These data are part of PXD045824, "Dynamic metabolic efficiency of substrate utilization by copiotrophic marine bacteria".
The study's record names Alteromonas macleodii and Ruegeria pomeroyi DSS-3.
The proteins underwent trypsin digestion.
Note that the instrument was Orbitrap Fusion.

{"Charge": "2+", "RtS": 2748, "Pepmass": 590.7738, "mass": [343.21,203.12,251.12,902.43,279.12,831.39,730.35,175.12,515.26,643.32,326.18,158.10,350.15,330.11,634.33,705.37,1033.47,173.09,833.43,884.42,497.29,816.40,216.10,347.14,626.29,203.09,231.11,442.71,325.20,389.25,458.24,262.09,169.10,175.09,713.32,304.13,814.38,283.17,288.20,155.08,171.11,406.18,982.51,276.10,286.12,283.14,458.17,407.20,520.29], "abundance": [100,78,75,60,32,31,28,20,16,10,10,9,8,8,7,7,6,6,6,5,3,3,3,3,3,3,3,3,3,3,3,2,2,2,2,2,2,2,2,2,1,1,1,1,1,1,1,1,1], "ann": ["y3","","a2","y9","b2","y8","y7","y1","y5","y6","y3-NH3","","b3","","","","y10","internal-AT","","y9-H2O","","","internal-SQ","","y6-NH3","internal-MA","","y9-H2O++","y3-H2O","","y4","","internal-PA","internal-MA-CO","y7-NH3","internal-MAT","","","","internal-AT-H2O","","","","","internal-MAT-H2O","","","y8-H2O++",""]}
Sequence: FMATSQGDPAR
Estimated confidence: 99%
Not ruled out: n/a
Chemical formula: C49H77N15O17S; Monoisotopic mass: 1179.5343 Da; Bond coverage: 9 of 10; Species: Ruegeria pomeroyi; Observed mass: 1179.533 Da; Order taken from the database: P9-A10